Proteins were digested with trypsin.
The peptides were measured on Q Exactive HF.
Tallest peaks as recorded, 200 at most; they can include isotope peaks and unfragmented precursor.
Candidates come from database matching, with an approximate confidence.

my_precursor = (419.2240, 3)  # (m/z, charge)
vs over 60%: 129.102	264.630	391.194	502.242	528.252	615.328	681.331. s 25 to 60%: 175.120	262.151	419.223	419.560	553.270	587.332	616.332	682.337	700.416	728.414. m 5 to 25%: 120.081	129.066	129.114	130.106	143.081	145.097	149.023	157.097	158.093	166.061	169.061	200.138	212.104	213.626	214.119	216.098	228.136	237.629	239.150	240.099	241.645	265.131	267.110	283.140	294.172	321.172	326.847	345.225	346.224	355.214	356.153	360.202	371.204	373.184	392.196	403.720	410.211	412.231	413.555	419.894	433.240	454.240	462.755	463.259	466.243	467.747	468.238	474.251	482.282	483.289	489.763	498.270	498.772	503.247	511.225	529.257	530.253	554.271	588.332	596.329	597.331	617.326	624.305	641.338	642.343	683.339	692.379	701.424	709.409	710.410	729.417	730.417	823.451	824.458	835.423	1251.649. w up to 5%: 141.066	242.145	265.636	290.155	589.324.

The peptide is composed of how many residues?
Residues: 10.

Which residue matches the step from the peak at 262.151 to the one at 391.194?
Observed 129.043, residue mass 129.043, matched to glutamate (E).

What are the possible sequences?
1. VRDMIIHESR 0.99

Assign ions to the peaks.
  120.08 b2-NH3++
  129.11 imm R
  158.09 y1-NH3
  175.12 y1
  239.15 b2-NH3
  262.15 y2
  264.63 y4++
  265.13 y4++ 13C
  265.64 y4++ 13C2
  267.11 internal-HE
  321.17 y5++
  371.20 b3
  373.18 y3-H2O
  391.19 y3
  392.20 y3 13C
  419.22 prec+++
  419.56 prec+++ 13C
  419.89 prec+++ 13C2
  433.24 b7++
  474.25 a4
  502.24 b4
  503.25 b4 13C
  511.23 y4-NH3
  528.25 y4
  529.26 y4 13C
  587.33 a5
  588.33 a5 13C
  615.33 b5
  616.33 b5 13C
  624.31 y5-NH3
  641.34 y5
  642.34 y5 13C
  700.42 a6
  701.42 a6 13C
  728.41 b6
  729.42 b6 13C
  730.42 b6 13C2
Probable co-eluting peptide: EGAATNLNHGLR, charge 3, m/z 418.22; its peaks: y3 345.23, y4 482.28, y5 596.33, y6 709.41, y7 823.45